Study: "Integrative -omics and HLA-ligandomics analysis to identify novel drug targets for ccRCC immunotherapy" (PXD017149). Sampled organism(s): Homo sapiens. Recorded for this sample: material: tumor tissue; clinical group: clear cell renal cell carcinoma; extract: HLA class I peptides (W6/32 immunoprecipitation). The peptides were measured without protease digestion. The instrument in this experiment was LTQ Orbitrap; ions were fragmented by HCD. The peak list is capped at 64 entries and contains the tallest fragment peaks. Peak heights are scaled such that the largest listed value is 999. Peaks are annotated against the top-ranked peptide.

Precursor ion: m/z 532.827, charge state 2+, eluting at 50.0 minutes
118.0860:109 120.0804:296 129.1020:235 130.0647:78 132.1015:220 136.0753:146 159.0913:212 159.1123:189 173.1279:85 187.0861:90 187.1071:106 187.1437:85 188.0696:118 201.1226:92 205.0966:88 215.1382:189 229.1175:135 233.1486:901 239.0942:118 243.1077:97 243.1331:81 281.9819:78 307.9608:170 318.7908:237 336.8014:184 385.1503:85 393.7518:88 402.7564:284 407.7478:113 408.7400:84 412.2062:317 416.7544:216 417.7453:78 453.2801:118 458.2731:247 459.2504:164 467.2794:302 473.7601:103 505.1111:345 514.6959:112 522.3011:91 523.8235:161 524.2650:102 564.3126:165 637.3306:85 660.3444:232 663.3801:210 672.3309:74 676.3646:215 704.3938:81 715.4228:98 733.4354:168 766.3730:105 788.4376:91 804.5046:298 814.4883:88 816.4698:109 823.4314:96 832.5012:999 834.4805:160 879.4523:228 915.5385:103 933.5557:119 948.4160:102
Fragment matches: {"120.0804": "imm. F", "132.1015": "y1", "215.1382": "y2-H2O", "233.1486": "y2", "407.7478": "b7-H2O++", "416.7544": "b7++", "458.2731": "b8-H2O++", "467.2794": "b8++", "523.8235": "precursor-H2O++", "715.4228": "b6-H2O", "733.4354": "b6", "804.5046": "a7", "814.4883": "b7-H2O", "832.5012": "b7", "915.5385": "b8-H2O", "933.5557": "b8"}
Sequence: KRLTFSVTL
Conf.: 0.90
Also possible: none close
Mods: none
Molecular formula: C49H85N13O13
Calculated monoisotopic mass: 1063.6390 Da
Intensity explained: 40%
Cleavages seen: 3 of 8
Protein: Integrin alpha-2 (ITGA2, P17301)
Location: 821-829
Stretches of unproven order: K1-S6